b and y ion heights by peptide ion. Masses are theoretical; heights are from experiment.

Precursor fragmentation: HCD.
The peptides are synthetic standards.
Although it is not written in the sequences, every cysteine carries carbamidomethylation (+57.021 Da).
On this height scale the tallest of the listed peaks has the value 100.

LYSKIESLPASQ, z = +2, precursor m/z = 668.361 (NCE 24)
- 147.076=23.0% y1
- 234.108=41.0% y2
- 277.155=8.0% b2
- 402.198=100.0% y4
- 492.282=3.0% b4
- 515.282=5.0% y5
- 516.292=3.0% b9++
- 551.811=6.0% b10++
- 595.327=5.0% b11++
- 602.314=5.0% y6
- 605.366=5.0% b5
- 731.357=2.0% y7
- 734.408=12.0% b6
- 821.440=6.0% b7
- 934.524=67.0% b8
- 1059.568=15.0% y10
- 1102.614=17.0% b10
- 1189.646=13.0% b11

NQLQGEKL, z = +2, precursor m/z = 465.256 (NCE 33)
- 132.102=18.0% y1
- 243.109=100.0% b2
- 260.197=62.0% y2
- 356.193=28.0% b3
- 389.239=10.0% y3
- 446.261=67.0% y4
- 484.251=2.0% b4
- 541.273=2.0% b5
- 574.320=47.0% y5
- 687.404=95.0% y6
- 815.462=5.0% y7

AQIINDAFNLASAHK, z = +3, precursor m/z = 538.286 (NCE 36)
- 147.113=7.0% y1
- 200.103=100.0% b2
- 284.172=34.0% y2
- 313.187=21.0% b3
- 355.209=12.0% y3
- 370.706=1.0% y7++
- 426.271=3.0% b4
- 442.241=31.0% y4
- 444.240=4.0% y8++
- 479.759=2.0% y9++
- 513.278=49.0% y5
- 537.272=2.0% y10++
- 540.314=2.0% b5
- 594.294=9.0% y11++
- 626.362=23.0% y6
- 650.836=3.0% y12++
- 655.341=6.0% b6
- 726.378=3.0% b7
- 740.405=37.0% y7
- 887.473=29.0% y8
- 958.510=14.0% y9
- 1073.537=14.0% y10
- 1187.580=23.0% y11
- 1300.664=1.0% y12

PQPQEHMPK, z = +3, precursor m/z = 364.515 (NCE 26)
- 147.113=15.0% y1
- 226.119=63.0% b2
- 244.166=67.0% y2
- 256.636=6.0% y4++
- 359.169=35.0% b6++
- 375.206=19.0% y3
- 385.187=1.0% y6++
- 433.713=100.0% y7++
- 451.230=4.0% b4
- 473.216=1.0% b8++
- 512.265=10.0% y4
- 580.273=8.0% b5
- 641.308=15.0% y5
- 717.331=8.0% b6
- 769.366=17.0% y6
- 848.372=3.0% b7

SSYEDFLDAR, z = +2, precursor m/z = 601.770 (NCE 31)
- 175.071=24.0% b2
- 175.119=21.0% y1
- 246.156=59.0% y2
- 338.135=6.0% b3
- 361.183=26.0% y3
- 467.177=5.0% b4
- 474.267=22.0% y4
- 514.738=10.0% y8++
- 582.204=4.0% b5
- 621.336=43.0% y5
- 736.362=100.0% y6
- 865.405=83.0% y7
- 1028.468=40.0% y8
- 1115.500=4.0% y9

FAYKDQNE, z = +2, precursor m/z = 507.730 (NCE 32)
- 148.060=29.0% y1
- 219.113=65.0% b2
- 262.103=21.0% y2
- 382.176=7.0% b3
- 390.162=7.0% y3
- 505.189=6.0% y4
- 625.298=9.0% b5
- 633.284=38.0% y5
- 753.357=14.0% b6
- 796.347=100.0% y6
- 867.400=40.0% b7

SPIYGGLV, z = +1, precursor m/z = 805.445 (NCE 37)
- 118.086=2.0% y1
- 185.092=100.0% b2
- 231.170=10.0% y2
- 288.192=2.0% y3
- 298.176=72.0% b3
- 345.213=3.0% y4
- 461.239=10.0% b4
- 508.277=2.0% y5
- 518.261=4.0% b5
- 575.282=7.0% b6
- 688.366=1.0% b7
- 718.413=1.0% y7

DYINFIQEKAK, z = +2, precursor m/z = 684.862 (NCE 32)
- 147.113=18.0% y1
- 218.150=18.0% y2
- 279.098=100.0% b2
- 346.245=18.0% y3
- 392.182=14.0% b3
- 475.287=17.0% y4
- 489.274=13.0% y8++
- 506.225=7.0% b4
- 545.816=26.0% y9++
- 603.346=29.0% y5
- 627.348=9.0% y10++
- 653.293=8.0% b5
- 716.430=41.0% y6
- 766.377=3.0% b6
- 863.499=43.0% y7
- 977.541=81.0% y8
- 1090.625=22.0% y9
- 1151.573=1.0% b9
- 1222.610=2.0% b10